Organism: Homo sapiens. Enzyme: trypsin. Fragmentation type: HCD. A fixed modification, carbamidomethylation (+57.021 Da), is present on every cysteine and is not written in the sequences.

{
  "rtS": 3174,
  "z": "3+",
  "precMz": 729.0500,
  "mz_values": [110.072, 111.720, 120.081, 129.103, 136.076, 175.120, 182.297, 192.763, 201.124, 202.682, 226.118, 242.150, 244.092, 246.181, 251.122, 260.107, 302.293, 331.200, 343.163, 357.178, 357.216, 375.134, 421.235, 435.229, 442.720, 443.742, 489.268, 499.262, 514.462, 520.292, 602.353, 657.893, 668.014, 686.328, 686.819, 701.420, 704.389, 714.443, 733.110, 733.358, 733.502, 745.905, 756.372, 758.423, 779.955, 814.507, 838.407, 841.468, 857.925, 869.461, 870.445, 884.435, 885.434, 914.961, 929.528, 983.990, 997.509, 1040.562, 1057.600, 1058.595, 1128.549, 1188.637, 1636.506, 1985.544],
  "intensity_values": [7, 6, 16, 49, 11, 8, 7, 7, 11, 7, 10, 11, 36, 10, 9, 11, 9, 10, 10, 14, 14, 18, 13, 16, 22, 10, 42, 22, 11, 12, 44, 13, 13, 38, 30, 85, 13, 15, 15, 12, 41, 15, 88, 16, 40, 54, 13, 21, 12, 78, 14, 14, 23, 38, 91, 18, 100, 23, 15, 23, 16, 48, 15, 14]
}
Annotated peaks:
246.181,y(2) +VK
489.268,y(4) +NE
602.353,y(5) +L
701.420,y(6) +V
814.507,y(7) +I
929.528,y(8) +D
1057.600,y(9) +Q
1188.637,y(10) +M
756.372,b(6)
869.461,b(7) +L
435.229,b(7) 2+
997.509,b(8) +Q
499.262,b(8) 2+
1128.549,b(9) +M
686.328,b(11) 2+ +QD
129.103,y(1)-H2O
357.216,y(3)-H2O
1040.562,y(9)-NH3
520.292,y(9)-H2O 2+
175.120,b(3)-H2O 2+
841.468,a(7)
242.150,LQ internal
244.092,QD internal
260.107,QM internal
343.163,NEV internal
357.178,QDI internal
375.134,MQD internal
Matches:
1. IPREEMLQMQDIVLNEVK (confident, 99%)
Mods: none; Molecular formula: C94H161N25O30S2; Precursor mass error: -0.0 ppm; Matched intensity: 63%; Protein's organism: Homo sapiens; Precursor neutral mass: 2184.128 Da